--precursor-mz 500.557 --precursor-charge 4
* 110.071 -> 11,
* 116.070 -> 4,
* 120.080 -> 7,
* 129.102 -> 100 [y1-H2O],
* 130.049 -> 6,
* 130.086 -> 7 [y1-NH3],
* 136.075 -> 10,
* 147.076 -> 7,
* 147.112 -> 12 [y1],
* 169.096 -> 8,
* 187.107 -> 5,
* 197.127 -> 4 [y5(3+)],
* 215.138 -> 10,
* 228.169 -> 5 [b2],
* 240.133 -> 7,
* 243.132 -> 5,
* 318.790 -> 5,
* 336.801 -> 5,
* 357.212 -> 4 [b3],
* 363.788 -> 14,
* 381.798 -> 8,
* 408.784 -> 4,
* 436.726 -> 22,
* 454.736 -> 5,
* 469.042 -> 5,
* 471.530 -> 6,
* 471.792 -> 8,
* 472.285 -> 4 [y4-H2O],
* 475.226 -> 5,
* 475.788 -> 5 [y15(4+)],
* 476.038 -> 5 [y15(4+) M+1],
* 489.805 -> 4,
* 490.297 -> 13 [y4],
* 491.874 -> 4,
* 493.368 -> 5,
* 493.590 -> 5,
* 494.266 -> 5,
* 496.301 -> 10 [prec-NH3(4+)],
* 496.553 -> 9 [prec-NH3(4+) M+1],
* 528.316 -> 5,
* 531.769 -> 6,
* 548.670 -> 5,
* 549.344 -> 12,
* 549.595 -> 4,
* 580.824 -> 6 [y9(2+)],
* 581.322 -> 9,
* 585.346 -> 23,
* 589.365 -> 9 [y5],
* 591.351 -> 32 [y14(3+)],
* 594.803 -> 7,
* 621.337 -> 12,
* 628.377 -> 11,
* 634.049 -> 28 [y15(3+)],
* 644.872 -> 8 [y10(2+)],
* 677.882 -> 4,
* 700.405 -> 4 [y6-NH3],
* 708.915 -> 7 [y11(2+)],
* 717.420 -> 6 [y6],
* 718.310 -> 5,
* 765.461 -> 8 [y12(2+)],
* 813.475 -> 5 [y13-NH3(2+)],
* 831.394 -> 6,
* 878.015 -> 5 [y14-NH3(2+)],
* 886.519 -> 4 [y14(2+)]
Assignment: VKELIKKWEKQVSQKK
Match probability: 99%
PTMs: none
Bond coverage: 11 of 15
Source protein: C-X-C motif chemokine 9 (CXCL9, Q07325)
Organism: Homo sapiens

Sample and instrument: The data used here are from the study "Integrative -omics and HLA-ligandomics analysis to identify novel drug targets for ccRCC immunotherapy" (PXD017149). The material is from Homo sapiens. Conditions of this sample: material: tumor tissue; clinical group: clear cell renal cell carcinoma; extract: HLA class II peptides (Tü39 and L243 immunoprecipitation). Undigested sample; no protease applied. MS/MS on LTQ Orbitrap, fragmentation by HCD.